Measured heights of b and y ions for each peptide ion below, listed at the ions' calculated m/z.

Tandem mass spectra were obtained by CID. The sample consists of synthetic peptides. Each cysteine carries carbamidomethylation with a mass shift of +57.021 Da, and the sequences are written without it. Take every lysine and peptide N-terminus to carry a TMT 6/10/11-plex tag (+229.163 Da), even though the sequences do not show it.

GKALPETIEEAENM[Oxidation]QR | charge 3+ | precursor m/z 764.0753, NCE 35
358.247  200 "b3^2"
414.789  666 "b4^2"
527.837  466 "b6^2"
564.256  266 "y4"
578.361  599 "b7^2"
634.903  466 "b8^2"
693.298  133 "y5"
699.424  999 "b9^2"
715.487  133 "b3"
731.828  200 "y12^2"
799.464  333 "b11^2"
828.571  333 "b4"
863.985  400 "b12^2"
893.378  200 "y7"
921.006  133 "b13^2"
1022.421  333 "y8"
1058.553  133 "b15^2"
1135.505  67 "y9"
1236.552  133 "y10"
1462.648  200 "y12"

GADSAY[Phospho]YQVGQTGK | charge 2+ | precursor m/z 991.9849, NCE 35
287.192  30 "b1"
358.229  80 "b2"
376.276  100 "y1"
433.297  170 "y2"
473.256  999 "b3"
473.780  70 "y7^2"
534.345  240 "y3"
560.288  110 "b4"
631.325  110 "b5"
662.403  80 "y4"
676.826  30 "y9^2"
719.425  759 "y5"
818.493  270 "y6"
848.893  10 "y13^2"
874.355  160 "b6"
946.552  200 "y7"
1037.418  140 "b7"
1109.615  270 "y8"
1165.476  300 "b8"
1264.545  440 "b9"
1321.566  100 "b10"
1352.645  150 "y9"
1423.682  120 "y10"
1449.625  150 "b11"
1510.714  959 "y11"
1550.673  20 "b12"
1607.694  80 "b13"
1625.741  80 "y12"
1696.778  20 "y13"

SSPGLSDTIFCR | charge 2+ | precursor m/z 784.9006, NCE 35
317.202  110 "b1"
335.150  20 "y2"
404.234  200 "b2"
482.218  40 "y3"
558.308  60 "b4"
583.287  10 "y10^2"
595.302  30 "y4"
671.393  140 "b5"
696.350  999 "y5"
758.425  80 "b6"
811.377  50 "y6"
873.452  849 "b7"
898.409  100 "y7"
974.499  110 "b8"
1011.493  40 "y8"
1068.514  80 "y9"
1087.583  170 "b9"
1165.567  490 "y10"
1234.652  100 "b10"
1252.599  150 "y11"
1394.682  70 "b11"

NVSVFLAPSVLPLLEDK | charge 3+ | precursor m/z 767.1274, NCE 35
376.276  100 "y1"
472.287  200 "y6^2"
491.303  180 "y2"
528.829  120 "y7^2"
530.314  20 "b3"
578.363  10 "y8^2"
620.345  340 "y3"
621.879  80 "y9^2"
629.382  80 "b4"
670.405  500 "y10^2"
705.924  50 "y11^2"
733.429  130 "y4"
776.450  50 "b5"
846.513  10 "y5"
889.534  130 "b6"
943.566  999 "y6"
960.572  619 "b7"
1056.650  230 "y7"
1057.624  60 "b8"
1155.719  20 "y8"
1242.751  20 "y9"
1243.725  60 "b10"
1339.803  90 "y10"
1356.809  180 "b11"